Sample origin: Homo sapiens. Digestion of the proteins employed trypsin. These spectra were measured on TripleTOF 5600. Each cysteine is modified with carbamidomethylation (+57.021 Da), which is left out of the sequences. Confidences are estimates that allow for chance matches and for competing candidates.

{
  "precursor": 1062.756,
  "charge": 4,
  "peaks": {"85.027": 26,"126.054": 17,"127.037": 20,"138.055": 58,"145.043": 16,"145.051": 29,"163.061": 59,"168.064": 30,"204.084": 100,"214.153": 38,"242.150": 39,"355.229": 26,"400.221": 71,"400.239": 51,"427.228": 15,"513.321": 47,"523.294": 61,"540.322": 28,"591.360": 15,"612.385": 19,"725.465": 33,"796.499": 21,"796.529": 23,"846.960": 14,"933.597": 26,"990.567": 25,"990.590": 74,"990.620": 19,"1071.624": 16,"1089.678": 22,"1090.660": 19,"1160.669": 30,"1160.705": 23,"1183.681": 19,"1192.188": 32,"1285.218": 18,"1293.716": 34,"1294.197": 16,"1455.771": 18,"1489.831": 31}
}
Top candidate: QLINALQIN(+1864.63)NTAVGHALVLPAGR
P(correct): 0.90
Calculated mass: 4246.9837 Da | Bonds covered: 10 of 22 | From protein: Collagen alpha-3(VI) chain (COL6A3, P12111) | Species: Homo sapiens
Labelled peaks: HexNAc fragment 138.055, HexNAc-2H2O 168.064, HexNAc 204.084, a2 214.153, b2 242.150, b3 355.229, y5 513.321, b5-NH3 523.294, b5 540.322, y6 612.385, y7 725.465, y8 796.499, b9-H2O 990.567, y10 990.590, y21++ 1071.624, y12 1160.705, Y0++ 1192.188, Y1++ 1293.716, y15 1489.831